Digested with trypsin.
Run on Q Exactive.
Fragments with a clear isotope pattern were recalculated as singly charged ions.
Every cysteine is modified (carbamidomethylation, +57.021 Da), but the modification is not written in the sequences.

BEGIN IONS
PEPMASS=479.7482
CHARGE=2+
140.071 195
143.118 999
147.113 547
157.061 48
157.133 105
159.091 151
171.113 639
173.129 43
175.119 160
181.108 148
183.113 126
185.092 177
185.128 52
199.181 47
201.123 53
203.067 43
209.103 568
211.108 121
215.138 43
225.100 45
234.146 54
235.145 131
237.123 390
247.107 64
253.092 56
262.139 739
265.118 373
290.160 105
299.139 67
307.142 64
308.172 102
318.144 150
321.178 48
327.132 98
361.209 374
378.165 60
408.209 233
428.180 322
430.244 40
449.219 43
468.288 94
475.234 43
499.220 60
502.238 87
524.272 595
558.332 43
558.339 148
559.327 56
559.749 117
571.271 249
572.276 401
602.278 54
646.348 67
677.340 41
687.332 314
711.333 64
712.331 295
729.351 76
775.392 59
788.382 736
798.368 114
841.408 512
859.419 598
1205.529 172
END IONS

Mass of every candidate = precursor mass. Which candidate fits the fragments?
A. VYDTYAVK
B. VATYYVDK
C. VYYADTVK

Answer B: VATYYVDK.

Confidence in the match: firm
Fragment annotation: a2 (143.12); y2 (262.14); y6 (788.38); b2 (171.11); y7 (859.42); y4 (524.27); y1 (147.11); y7-H2O (841.41); int TY-CO (237.12); y3 (361.21); int TY (265.12); int TYY (428.18); y5 (687.33); int YY (327.13); int YY-CO (299.14); int TY-H2O (247.11); int ATYY (499.22); int YVD (378.17)